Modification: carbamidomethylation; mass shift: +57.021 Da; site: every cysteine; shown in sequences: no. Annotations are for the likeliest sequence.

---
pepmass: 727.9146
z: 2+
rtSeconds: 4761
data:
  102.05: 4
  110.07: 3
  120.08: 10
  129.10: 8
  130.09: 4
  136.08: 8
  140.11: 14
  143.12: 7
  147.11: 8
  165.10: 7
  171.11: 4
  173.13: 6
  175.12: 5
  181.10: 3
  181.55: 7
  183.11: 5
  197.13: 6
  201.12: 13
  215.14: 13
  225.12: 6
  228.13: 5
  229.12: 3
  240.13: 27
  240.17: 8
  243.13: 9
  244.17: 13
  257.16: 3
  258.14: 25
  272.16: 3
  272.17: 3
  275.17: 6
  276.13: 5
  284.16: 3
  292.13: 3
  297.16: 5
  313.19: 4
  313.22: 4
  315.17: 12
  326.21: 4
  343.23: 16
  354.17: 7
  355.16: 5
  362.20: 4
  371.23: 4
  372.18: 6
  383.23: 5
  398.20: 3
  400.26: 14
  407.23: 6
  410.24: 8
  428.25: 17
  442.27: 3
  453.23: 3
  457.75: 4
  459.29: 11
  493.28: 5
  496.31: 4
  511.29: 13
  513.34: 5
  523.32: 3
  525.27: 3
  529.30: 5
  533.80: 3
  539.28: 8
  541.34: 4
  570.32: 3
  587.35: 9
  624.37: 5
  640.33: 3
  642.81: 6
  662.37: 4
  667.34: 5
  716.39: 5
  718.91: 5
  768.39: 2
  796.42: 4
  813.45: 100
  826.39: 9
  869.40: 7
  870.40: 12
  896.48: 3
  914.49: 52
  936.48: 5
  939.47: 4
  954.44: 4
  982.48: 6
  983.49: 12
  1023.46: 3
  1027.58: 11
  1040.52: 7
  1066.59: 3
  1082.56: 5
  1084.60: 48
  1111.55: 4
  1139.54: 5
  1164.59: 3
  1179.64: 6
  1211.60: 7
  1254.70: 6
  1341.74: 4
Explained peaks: [(102.05, "immonium E"), (129.10, "y1-H2O"), (130.09, "y1-NH3"), (143.12, "internal-GL-CO"), (147.11, "y1"), (171.11, "internal-GL"), (173.13, "a2"), (183.11, "b2-H2O"), (197.13, "internal-LT-H2O"), (201.12, "b2"), (215.14, "internal-LT"), (228.13, "internal-GLG"), (240.13, "b3-H2O"), (257.16, "y2-H2O"), (258.14, "b3"), (272.16, "internal-GLT"), (275.17, "y2"), (313.19, "internal-QK[Propionyl]"), (315.17, "internal-SGLG"), (343.23, "a4"), (371.23, "b4"), (400.26, "a5"), (407.23, "y6(2+)"), (410.24, "b5-H2O"), (428.25, "b5"), (442.27, "y3-NH3"), (457.75, "y7(2+)"), (459.29, "y3"), (513.34, "a6"), (523.32, "b6-H2O"), (533.80, "y9-H2O(2+)"), (539.28, "internal-PEQK[Propionyl]"), (541.34, "b6"), (570.32, "y4-NH3"), (587.35, "y4"), (624.37, "b7-H2O"), (662.37, "y12-H2O(2+)"), (667.34, "internal-PEQK[Propionyl]Q"), (716.39, "y5"), (718.91, "parent-H2O(2+)"), (796.42, "y6-NH3"), (813.45, "y6"), (896.48, "y7-H2O"), (914.49, "y7"), (1027.58, "y8"), (1066.59, "y9-H2O"), (1084.60, "y9"), (1254.70, "y11"), (1341.74, "y12")]
Top hit: ISGLGLTPEQK[Propionyl]QK
Certainty: 90%
Close rivals: n/a
Mods: propionylation on K11
Molecular formula: C64H111N17O21
Calculated mass: 1453.8140 Da
Mass error: +0.4 ppm
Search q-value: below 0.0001
Protein: Apoptosis-inducing factor 1, mitochondrial (AIFM1, O95831)
Protein positions: 99-111
Taxon: Homo sapiens

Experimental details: Organisms in this study: Escherichia coli and Homo sapiens. Experimental condition: strain: A549; material: cells; treatment: 4% formaldehyde fixation; dose: 1 mM labeling reagent; time: 30 min labeling; medium: Ham's F-12K with 10% FBS. Peptides were produced with trypsin as the protease. Fragmentation was carried out by HCD, with Orbitrap Eclipse as the instrument.